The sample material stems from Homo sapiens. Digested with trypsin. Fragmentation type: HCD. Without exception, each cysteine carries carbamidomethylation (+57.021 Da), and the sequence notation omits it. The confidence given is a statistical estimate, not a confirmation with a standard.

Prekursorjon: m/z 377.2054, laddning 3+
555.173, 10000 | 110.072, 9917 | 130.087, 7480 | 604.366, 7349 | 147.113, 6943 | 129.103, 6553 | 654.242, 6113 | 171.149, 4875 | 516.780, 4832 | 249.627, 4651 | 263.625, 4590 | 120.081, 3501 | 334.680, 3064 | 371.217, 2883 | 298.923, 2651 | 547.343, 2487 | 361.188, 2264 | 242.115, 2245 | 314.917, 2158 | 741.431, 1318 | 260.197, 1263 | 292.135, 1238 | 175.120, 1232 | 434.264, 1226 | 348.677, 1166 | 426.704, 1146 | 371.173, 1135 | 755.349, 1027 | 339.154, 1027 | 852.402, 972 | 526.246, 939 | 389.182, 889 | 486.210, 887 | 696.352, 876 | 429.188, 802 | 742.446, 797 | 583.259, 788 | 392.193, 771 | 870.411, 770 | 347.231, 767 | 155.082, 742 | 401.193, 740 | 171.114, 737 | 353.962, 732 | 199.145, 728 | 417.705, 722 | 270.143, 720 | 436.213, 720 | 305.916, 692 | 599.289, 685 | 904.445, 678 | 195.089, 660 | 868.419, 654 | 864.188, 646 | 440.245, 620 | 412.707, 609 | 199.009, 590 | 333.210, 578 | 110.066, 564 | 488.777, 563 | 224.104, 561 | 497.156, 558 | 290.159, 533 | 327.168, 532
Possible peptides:
#1 PGSFHGLSSLK (0.99)
Modified residues: none; Elemental formula: C51H80N14O15; Precursor mass error: +1.4 ppm; Matched intensity: 61%; Taxon: Homo sapiens; Neutral mass: 1128.594 Da; Order not fixed by the main ion series: none
Assigned peaks:
- 110.072: immonium H
- 120.081: immonium F
- 129.103: y1-H2O
- 130.087: y1-NH3
- 147.113: y1
- 155.082: b2
- 171.114: int GL
- 195.089: int HG
- 224.104: b3-H2O
- 242.115: b3
- 260.197: y2
- 263.625: b5++
- 292.135: b6++
- 347.231: y3
- 348.677: b7++
- 361.188: a4
- 371.173: b4-H2O
- 371.217: y7++
- 389.182: b4
- 392.193: b8++
- 426.704: b9-H2O++
- 429.188: int GSFH
- 434.264: y4
- 516.780: y10++
- 526.246: b5
- 547.343: y5
- 583.259: b6
- 604.366: y6
- 696.352: b7
- 741.431: y7
- 852.402: b9-H2O
- 870.411: b9